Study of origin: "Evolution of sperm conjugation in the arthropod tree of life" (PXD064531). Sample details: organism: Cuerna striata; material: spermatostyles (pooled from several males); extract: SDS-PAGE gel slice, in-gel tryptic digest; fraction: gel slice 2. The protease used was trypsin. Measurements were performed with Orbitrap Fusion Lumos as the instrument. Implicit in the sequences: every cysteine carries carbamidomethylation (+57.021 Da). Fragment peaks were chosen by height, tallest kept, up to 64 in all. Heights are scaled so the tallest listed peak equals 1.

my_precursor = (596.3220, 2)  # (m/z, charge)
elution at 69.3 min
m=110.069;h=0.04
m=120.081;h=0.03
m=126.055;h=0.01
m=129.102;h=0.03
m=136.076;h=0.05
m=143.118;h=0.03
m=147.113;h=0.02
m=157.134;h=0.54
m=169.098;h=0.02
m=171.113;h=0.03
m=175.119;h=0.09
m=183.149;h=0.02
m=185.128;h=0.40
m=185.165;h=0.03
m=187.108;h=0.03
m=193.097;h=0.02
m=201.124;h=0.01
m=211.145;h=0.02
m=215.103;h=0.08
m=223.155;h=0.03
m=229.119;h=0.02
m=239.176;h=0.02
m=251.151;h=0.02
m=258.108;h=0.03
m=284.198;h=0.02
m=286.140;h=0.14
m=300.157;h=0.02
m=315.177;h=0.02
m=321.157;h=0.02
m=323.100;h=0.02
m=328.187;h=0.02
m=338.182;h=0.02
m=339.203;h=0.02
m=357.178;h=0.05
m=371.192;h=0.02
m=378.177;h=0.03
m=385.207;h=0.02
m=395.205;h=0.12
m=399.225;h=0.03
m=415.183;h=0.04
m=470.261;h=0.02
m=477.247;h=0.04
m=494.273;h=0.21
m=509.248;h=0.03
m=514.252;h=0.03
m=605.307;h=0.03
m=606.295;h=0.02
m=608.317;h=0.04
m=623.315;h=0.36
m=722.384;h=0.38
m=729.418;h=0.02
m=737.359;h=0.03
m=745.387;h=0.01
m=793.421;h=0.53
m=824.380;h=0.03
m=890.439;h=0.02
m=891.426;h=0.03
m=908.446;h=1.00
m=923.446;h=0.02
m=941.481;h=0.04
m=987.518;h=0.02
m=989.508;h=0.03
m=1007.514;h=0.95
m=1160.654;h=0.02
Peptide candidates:
1. AIVDAVEVGYR (confidence 99%)
Formula: C53H86N14O17 | Calculated mass: 1190.6295 Da | Precursor mass error: -0.1 ppm | Share of listed intensity explained: 88% | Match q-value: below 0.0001 | Protein match: NADP-dependent oxidoreductase domain-containing protein (g.21768, A0A1B6FIH5) | Residues: 37-47 | Precursor neutral mass: 1190.629 Da
Annotated peaks: y_8 908.45; y_9 1007.51; a_2 157.13; y_7 793.42; b_2 185.13; y_6 722.38; y_5 623.32; y_4 494.27; int VDA 286.14; y_3 395.21; y_1 175.12; int VD 215.10; imm Y 136.08; y_4-17 477.25; int DAVE 415.18; int AV 171.11; b_4 399.23; y_3-17 378.18; y_8-17 891.43; int VD-28 187.11; y_5-18 605.31; y_9-18 989.51; int AV-28 143.12; b_3 284.20; b_5 470.26; int VE 229.12; y_2-17 321.16; int IVD 328.19; y_2 338.18; y_8-18 890.44; int AVE 300.16; int VDAV 385.21; int VE-28 201.12